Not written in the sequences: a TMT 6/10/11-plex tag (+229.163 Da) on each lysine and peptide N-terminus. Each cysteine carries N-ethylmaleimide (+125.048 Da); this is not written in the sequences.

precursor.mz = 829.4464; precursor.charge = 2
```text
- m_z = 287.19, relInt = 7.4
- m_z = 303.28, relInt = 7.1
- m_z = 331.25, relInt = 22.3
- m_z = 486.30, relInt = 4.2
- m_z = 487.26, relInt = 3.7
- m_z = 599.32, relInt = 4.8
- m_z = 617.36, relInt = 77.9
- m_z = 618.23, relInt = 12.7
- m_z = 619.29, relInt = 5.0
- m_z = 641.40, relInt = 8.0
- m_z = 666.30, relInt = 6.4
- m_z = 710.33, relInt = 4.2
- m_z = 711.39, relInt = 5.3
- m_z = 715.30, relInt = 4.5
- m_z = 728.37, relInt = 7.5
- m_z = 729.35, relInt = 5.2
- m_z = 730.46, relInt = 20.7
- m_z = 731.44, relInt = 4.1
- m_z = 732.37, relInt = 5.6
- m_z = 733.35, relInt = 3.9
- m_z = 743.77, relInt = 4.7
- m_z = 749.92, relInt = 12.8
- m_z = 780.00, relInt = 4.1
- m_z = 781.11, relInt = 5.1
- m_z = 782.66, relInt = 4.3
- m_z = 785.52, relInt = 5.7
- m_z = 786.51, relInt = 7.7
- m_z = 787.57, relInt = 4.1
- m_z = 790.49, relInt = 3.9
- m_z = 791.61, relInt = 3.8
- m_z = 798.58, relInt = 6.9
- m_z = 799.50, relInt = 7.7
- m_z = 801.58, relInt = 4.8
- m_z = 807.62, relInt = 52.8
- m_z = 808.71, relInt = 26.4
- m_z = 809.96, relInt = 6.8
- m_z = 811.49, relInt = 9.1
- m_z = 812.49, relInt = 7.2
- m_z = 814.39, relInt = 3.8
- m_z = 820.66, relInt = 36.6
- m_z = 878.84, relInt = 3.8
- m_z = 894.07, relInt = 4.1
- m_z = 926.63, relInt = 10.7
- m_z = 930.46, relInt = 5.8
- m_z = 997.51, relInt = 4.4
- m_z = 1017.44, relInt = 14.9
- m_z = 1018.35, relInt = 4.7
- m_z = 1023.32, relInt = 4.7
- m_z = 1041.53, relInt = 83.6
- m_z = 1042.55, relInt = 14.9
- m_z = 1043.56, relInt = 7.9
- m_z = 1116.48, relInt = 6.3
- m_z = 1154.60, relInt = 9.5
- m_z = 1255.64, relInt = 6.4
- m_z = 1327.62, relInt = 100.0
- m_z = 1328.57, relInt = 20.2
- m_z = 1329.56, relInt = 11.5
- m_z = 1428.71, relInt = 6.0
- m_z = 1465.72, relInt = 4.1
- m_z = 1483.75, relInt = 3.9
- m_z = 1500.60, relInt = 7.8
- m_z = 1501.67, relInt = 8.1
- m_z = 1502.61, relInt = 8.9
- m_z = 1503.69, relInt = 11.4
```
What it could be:
#1 TPNVSVVDLTCR, 99%
Calculated mass: 1656.8708 Da
Precursor mass error: +4.5 ppm
Matched intensity: 62%
Cleavages seen: 9 of 11
Specificity: one end was not made by the enzyme
Order not shown by the fragments: P2-N3
Peaks accounted for: a1 = 303.28, b1 = 331.25, y3-H2O = 486.30, y4-H2O = 599.32, y4 = 617.36, y4 isotope = 618.23, b4 = 641.40, b5-H2O = 710.33, b5-NH3 = 711.39, y5-NH3 = 715.30, b5 = 728.37, y5 = 732.37, a6 = 799.50, y6-NH3 = 814.39, prec-H2O^2+ = 820.66, b7 = 926.63, y7 = 930.46, y8 = 1017.44, y8 isotope = 1018.35, b8 = 1041.53, b8 isotope = 1042.55, y9 = 1116.48, b9 = 1154.60, b10 = 1255.64, y11 = 1327.62, y11 isotope = 1328.57, b11-H2O = 1465.72, b11 = 1483.75

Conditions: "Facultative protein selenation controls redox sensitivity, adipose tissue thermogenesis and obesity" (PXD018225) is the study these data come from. The sample was taken from Mus musculus. The sample was digested using trypsin. Data were collected with CID fragmentation on LTQ Orbitrap Velos. The fragment scans are low resolution (about ±0.5 m/z).